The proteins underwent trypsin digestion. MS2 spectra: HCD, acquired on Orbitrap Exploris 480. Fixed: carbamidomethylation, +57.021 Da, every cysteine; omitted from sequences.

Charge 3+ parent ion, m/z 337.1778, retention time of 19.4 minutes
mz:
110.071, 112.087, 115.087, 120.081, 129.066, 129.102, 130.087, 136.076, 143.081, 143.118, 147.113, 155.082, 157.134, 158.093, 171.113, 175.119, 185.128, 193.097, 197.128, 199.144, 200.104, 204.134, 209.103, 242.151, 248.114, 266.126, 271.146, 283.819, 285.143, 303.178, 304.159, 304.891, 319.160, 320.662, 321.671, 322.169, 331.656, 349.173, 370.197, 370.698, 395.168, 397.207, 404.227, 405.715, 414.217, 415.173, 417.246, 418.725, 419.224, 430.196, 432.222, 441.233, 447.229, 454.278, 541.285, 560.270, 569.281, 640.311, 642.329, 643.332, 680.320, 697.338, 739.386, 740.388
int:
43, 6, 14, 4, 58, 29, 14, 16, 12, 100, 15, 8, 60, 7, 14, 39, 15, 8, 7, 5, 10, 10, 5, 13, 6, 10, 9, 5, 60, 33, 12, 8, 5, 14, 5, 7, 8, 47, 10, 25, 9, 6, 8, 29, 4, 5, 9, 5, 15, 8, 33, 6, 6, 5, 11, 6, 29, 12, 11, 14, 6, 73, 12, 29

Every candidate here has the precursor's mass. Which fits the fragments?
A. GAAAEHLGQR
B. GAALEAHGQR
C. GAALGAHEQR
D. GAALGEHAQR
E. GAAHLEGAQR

C, namely GAALGAHEQR. b and y ions matched in the spectrum: 8 for A, 8 for B, 13 for C, 10 for D and 7 for E.

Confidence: confident, 99%
Fragment ions: 143.118 internal LG-CO, 697.338 y6, 157.134 internal AL-CO, 285.143 y4^2, 129.066 b2, 349.173 y6^2, 110.071 Imm-H, 175.119 y1, 432.222 y3, 303.178 y2, 405.715 y7^2, 569.281 y4, 185.128 internal AL, 320.662 y5^2, 115.087 internal AA-CO, 171.113 internal LG, 242.151 internal ALG, 640.311 y5, 143.081 internal AA, 266.126 internal GAH, 200.104 b3, 395.168 internal HEQ, 158.093 y1-NH3, 112.087 Imm-R-NH3, 441.233 y8^2, 209.103 internal AH